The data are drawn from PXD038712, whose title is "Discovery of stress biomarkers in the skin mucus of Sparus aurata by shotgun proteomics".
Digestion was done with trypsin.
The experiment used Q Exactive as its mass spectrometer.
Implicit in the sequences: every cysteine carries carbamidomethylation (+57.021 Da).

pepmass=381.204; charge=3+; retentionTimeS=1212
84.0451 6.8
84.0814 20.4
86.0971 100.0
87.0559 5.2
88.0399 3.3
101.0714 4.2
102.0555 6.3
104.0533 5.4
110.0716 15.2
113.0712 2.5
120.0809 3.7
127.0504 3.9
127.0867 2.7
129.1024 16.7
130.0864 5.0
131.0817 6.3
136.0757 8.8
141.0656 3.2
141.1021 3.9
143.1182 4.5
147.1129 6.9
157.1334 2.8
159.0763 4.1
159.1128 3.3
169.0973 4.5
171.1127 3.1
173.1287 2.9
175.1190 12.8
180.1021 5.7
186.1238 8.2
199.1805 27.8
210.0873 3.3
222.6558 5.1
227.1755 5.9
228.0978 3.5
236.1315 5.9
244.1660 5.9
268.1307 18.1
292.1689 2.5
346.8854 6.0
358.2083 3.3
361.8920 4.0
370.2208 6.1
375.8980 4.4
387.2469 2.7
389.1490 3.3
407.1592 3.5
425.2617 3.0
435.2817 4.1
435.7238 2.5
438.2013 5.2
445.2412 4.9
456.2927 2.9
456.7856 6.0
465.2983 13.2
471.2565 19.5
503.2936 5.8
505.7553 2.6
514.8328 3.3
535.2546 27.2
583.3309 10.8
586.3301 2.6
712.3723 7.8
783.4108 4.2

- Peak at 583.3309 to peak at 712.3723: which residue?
  The residue matching the gap of 129.0414 is glutamate (E), residue mass 129.0426.

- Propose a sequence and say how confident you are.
  LGTSAEGTHLR
Chance of being right: 99%

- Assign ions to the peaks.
  84.0451 immonium E-H2O, 86.0971 immonium L/I, 102.0555 immonium E, 110.0716 immonium H, 143.1182 a2, 171.1127 b2, 175.1190 y1, 244.1660 a3, 292.1689 y5 2+, 425.2617 y3, 435.7238 y8 2+, 505.7553 y10-H2O 2+, 583.3309 y5, 712.3723 y6, 783.4108 y7